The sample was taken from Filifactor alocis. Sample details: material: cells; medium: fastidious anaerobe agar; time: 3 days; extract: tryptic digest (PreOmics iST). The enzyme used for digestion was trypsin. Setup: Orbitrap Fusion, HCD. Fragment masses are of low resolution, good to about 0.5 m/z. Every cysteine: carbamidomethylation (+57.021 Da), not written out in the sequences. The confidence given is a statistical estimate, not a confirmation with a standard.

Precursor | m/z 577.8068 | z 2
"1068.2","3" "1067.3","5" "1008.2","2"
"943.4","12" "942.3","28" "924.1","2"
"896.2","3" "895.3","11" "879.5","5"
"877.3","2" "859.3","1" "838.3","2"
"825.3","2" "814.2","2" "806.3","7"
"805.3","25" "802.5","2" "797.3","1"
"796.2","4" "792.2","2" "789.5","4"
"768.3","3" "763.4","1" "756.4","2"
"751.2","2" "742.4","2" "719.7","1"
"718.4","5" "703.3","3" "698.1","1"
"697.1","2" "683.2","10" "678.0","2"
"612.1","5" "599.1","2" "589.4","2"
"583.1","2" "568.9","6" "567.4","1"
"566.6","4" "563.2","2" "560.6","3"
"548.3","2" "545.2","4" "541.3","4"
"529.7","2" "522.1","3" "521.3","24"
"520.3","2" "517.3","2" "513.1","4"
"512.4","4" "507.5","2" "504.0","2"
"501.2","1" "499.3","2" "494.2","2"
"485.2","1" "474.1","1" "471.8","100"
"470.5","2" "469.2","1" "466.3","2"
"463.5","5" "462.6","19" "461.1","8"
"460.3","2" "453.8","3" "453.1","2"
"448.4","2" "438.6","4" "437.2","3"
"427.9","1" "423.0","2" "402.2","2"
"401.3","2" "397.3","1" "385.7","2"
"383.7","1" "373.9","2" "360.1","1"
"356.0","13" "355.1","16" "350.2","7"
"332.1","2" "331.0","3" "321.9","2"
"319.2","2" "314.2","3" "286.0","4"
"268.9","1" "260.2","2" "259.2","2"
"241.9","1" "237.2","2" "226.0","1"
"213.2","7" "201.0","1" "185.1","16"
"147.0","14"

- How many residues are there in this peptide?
  Peptide length = 10 residues.

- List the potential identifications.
  * IVHSEEEAIK [99%]

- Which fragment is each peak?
  147.0 [y1]; 185.1 [a2]; 213.2 [b2]; 260.2 [y2]; 314.2 [y3-NH3]; 331.0 [y3]; 350.2 [b3]; 437.2 [b4]; 460.3 [y4]; 462.6 [y8-H2O++]; 471.8 [y8++]; 521.3 [y9++]; 589.4 [y5]; 718.4 [y6]; 805.3 [y7]; 895.3 [b8]; 896.2 [b8 M+1]; 942.3 [y8]; 943.4 [y8 M+1]

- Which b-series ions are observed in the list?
  b2, b3, b4 and b8.